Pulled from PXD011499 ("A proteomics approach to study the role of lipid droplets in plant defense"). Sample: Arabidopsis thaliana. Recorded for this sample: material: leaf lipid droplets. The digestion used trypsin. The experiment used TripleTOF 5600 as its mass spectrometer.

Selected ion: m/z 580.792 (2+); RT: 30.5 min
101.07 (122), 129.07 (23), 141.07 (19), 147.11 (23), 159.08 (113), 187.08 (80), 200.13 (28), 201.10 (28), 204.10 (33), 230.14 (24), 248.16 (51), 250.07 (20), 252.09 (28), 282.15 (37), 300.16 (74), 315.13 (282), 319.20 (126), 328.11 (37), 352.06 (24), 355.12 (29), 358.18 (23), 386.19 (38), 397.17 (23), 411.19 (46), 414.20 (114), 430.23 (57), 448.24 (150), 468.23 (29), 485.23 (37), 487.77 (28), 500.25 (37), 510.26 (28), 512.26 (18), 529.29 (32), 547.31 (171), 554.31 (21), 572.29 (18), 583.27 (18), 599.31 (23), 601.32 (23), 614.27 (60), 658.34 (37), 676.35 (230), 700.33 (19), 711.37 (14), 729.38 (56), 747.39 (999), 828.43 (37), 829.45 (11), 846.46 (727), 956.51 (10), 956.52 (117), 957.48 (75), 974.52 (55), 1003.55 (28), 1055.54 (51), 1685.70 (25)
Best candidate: DAQVAEVEATK (almost certain)
Elemental formula: C48H81N13O20 | Calculated mass: 1159.5721 Da | Share of listed intensity explained: 78% | Cleavages seen: 8 of 10 | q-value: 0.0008 | Order taken from the database: D1-A2, T10-K11
Identified fragments:
248.16,y2
319.20,y3
448.24,y4
547.31,y5
676.35,y6
747.39,y7
846.46,y8
974.52,y9
487.77,y9++
315.13,b3
414.20,b4
485.23,b5
614.27,b6
430.23,y4-H2O
658.34,y6-H2O
729.38,y7-H2O
828.43,y8-H2O
956.51,y9-H2O
957.48,y9-NH3
397.17,b4-NH3
159.08,a2
572.29,prec-NH3++
300.16,int(VAE)
101.07,immonium Q